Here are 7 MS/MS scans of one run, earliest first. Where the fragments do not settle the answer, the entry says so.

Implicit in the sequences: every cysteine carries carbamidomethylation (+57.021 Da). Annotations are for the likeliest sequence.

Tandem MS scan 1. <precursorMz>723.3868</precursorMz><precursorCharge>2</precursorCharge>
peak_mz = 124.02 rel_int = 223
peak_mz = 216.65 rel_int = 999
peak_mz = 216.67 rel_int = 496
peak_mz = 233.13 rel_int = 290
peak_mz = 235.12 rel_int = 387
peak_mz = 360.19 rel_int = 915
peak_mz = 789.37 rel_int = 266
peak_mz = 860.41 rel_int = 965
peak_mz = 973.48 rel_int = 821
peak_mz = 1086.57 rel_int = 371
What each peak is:
ion	m/z
y6	789.37
y7	860.41
y8	973.48
y9	1086.57
b3	360.19
Proposed peptides:
  LVM(+15.99)ILAEEENIR [highly likely, 90%]
Precursor mass error: -0.4 ppm | Share of listed intensity explained: 58% | From protein: Aspartate--tRNA(Asp/Asn) ligase (aspS, A0AAX1K2V3) | Protein's organism: Streptococcus mutans | Neutral mass: 1444.759 Da | Stretches of unproven order: L1-M3, E7-R12

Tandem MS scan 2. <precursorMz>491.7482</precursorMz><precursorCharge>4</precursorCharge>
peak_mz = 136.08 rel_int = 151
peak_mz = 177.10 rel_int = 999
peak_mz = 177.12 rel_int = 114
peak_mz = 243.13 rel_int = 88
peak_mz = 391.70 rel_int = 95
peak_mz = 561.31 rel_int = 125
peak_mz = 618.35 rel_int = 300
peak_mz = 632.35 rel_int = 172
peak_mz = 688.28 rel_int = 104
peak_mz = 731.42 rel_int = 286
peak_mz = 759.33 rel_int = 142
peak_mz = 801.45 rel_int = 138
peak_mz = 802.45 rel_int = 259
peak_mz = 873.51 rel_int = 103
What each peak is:
ion	m/z
y5	618.35
y6	731.42
y7	802.45
y8	873.51
a2	177.10
Proposed peptides:
  GFDTERDAAQAALDDLKK [about even, 60%]
Neutral mass: 1962.964 Da

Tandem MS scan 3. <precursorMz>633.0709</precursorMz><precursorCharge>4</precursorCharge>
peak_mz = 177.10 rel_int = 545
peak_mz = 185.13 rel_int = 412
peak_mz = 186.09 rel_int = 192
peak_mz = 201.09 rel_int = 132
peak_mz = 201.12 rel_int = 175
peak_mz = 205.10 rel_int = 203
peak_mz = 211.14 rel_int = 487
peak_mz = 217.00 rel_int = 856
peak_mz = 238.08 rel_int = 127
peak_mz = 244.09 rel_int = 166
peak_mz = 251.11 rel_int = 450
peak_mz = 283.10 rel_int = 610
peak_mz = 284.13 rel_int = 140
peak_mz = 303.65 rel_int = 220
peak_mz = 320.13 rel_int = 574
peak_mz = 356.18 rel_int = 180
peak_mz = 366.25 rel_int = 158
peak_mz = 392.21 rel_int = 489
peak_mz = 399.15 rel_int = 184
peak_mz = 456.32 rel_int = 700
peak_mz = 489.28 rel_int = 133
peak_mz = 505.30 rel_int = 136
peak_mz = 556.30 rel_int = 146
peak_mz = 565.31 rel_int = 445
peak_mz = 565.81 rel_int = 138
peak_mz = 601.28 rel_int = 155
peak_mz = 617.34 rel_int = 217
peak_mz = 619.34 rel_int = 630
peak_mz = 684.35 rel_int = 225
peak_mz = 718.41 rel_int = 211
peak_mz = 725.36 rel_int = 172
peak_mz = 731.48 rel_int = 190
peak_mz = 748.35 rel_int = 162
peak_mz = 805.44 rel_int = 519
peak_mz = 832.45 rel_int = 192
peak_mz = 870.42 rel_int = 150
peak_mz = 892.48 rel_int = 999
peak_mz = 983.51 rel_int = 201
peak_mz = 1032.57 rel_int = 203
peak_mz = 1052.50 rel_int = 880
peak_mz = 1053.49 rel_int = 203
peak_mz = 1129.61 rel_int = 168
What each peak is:
ion	m/z
y4	456.32
y6	731.48
y6 2+	366.25
y9	1032.57
y10	1129.61
y10 2+	565.31
y15-H2O 2+	832.45
b3-H2O	283.10
Proposed peptides:
  EGNETVAFHISTNPGEDFKPLVK [about even, 60%]
Neutral mass: 2528.254 Da
Another precursor seems to contribute: ALAETDFVCSSVNIGSTK [z=3] - b2 185.13, y4 392.21, y5 505.30, b6 601.28, y6 619.34, b7 748.35, y9 892.48, y10 1052.50

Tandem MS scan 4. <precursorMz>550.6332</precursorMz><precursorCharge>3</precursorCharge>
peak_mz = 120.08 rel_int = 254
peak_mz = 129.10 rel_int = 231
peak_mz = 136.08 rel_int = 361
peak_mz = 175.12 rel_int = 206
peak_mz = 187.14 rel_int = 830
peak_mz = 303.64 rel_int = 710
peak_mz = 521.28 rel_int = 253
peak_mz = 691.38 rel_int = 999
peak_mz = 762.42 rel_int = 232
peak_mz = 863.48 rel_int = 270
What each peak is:
ion	m/z
y1	175.12
y4	521.28
y6	691.38
y7	762.42
y8	863.48
a2	187.14
immonium F	120.08
Proposed peptides:
  TITAAESLTAGLFQAR [highly likely, 90%]
Precursor mass error: -0.4 ppm | Share of listed intensity explained: 70% | From protein: Putative competence-damage inducible protein (cinA, Q8DRX2) | Protein's organism: Streptococcus mutans | Neutral mass: 1648.878 Da | Stretches of unproven order: T1-L8, G11-L12, F13-A15

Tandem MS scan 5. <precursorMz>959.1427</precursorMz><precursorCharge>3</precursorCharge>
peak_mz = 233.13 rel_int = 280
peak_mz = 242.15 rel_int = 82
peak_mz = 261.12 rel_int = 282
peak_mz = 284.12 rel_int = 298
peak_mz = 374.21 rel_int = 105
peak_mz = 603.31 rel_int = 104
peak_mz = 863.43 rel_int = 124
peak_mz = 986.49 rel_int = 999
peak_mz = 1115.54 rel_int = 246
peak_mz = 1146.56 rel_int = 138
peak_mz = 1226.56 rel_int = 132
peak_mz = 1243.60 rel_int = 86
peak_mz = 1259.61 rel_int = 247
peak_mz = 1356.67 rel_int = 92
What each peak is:
ion	m/z
y9	986.49
y10	1115.54
y11	1243.60
b5	603.31
b7	863.43
b10	1146.56
b11	1259.61
b12	1356.67
y11-NH3	1226.56
int. LQ	242.15
int. IM(+15.99)	261.12
int. PAD	284.12
int. LPY	374.21
Proposed peptides:
  ILFNDIM(+15.99)PADLPYLQEPNNANLTDK [highly likely, 90%]
Precursor mass error: -1.6 ppm | Share of listed intensity explained: 91% | From protein: DNA-directed RNA polymerase subunit beta' (rpoC, Q8DS47) | Protein's organism: Streptococcus mutans | Neutral mass: 2874.406 Da | Stretches of unproven order: I1-D5, I6-M7, P8-D10, Y13-L14, P17-K25

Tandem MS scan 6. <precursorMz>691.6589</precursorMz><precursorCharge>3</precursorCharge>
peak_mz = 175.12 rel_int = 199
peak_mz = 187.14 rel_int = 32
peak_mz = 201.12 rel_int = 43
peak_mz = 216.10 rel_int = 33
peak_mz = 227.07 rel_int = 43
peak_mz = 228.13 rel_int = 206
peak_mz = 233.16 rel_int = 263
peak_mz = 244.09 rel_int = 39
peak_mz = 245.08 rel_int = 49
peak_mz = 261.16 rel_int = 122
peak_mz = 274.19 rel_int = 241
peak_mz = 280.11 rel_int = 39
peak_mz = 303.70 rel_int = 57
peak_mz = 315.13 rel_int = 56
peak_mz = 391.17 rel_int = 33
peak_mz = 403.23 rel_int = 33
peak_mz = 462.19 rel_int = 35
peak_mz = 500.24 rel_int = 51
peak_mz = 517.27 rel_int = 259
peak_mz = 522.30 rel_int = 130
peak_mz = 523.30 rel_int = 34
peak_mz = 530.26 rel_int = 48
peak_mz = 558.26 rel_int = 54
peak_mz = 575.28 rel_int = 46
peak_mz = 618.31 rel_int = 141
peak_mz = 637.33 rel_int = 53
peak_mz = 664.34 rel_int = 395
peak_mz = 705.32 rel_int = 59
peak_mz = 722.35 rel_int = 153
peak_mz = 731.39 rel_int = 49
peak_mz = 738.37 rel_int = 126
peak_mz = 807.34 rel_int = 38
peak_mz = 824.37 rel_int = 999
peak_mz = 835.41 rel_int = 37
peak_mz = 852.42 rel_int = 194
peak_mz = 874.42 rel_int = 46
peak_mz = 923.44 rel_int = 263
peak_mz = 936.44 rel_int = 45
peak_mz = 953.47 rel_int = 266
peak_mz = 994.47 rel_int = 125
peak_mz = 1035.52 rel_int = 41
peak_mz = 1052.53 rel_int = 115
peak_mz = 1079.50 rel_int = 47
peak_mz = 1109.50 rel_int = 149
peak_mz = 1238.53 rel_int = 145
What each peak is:
ion	m/z
y1	175.12
y2	274.19
y3	403.23
y4	517.27
y5	664.34
y6	824.37
y7	923.44
y8	994.47
y9	1109.50
y10	1238.53
b2	261.16
b5	575.28
b6	722.35
b9	1079.50
y4-NH3	500.24
y6-NH3	807.34
b5-NH3	558.26
b6-NH3	705.32
a2	233.16
int. EN-CO	216.10
int. ED-H2O	227.07
int. EN	244.09
int. ED	245.08
int. AEN	315.13
int. AENF	462.19
Proposed peptides:
  FIAENFLEDAVCFNEVR [highly likely, 90%]
Precursor mass error: -6.0 ppm | Share of listed intensity explained: 69% | From protein: Purine nucleoside phosphorylase DeoD-type (deoD, A0AAX1K441) | Protein's organism: Streptococcus mutans | Neutral mass: 2071.955 Da | Stretches of unproven order: F1-I2, A3-N5
Another precursor seems to contribute: VQLVGDDFFVTNTDYLAR [z=3] - b2 228.13, y4 522.30, y5 637.33, y6 738.37, y7 852.42, b8 874.42, y8 953.47, y9 1052.53

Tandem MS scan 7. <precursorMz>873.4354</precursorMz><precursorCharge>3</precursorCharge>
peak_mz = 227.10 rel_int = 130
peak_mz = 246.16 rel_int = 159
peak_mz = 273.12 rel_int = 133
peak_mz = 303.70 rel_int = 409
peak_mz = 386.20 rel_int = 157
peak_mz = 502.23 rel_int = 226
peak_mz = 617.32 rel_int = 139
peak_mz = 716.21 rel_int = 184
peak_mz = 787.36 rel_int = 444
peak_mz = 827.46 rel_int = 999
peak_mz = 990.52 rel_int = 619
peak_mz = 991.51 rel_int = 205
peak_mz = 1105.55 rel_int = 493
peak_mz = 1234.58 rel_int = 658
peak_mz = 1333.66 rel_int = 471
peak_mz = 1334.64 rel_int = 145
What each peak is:
ion	m/z
y2	246.16
y5	617.32
y7	827.46
y8	990.52
y9	1105.55
y10	1234.58
y11	1333.66
b3	273.12
b4	386.20
int. PE	227.10
int. PEFQ	502.23
Proposed peptides:
  QSGIPEFQVADIVEDYPILEEAR [highly likely, 90%]
Precursor mass error: -2.6 ppm | Share of listed intensity explained: 75% | From protein: ATP-dependent DNA helicase RecG (recG, A0AAX1K265) | Protein's organism: Streptococcus mutans | Neutral mass: 2617.284 Da | Stretches of unproven order: Q1-G3, P5-I12, P17-I18, L19-E21, A22-R23

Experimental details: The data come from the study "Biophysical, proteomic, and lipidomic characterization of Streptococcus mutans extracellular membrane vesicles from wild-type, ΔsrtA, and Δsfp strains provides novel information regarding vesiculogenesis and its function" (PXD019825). Source organism: Streptococcus mutans serotype C. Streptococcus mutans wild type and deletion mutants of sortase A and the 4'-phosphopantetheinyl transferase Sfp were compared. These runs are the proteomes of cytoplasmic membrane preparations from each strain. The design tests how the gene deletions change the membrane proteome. The sample: material: cytoplasmic membrane; medium: Terleckyj defined medium; genotype: sfp deletion. Enzyme used for proteolysis: trypsin. The mass spectrometer was Q Exactive HF.